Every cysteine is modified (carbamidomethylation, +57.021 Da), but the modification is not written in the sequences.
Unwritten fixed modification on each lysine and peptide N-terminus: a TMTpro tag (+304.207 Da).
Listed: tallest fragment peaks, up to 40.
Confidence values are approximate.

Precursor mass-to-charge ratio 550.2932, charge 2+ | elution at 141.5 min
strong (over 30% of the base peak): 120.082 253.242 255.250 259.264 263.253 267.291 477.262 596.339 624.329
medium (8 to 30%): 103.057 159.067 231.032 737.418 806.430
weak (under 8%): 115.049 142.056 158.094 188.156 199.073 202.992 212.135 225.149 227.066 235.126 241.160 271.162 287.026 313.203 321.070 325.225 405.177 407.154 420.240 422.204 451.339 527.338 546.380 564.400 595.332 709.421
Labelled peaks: b1 +D = 420.240, b2 +G = 477.262, b3 +F = 624.329, b4 +L = 737.418, a3 = 596.339, a4 = 709.421, imm(F) = 120.082
Proposed peptide: DGFLCAL
Certainty: 80%
Next best: other - 20%
Precursor neutral mass: 1098.572 Da

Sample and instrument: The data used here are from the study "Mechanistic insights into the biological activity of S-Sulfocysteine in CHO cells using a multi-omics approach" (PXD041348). Organism(s): Cricetulus griseus. The sample: run type: fraction series; strain: CHO-K1 GS; material: cells; extract: tryptic peptides, high pH reversed-phase fraction; fraction: fraction 2. Digest: trypsin. The experiment used timsTOF Pro as its mass spectrometer.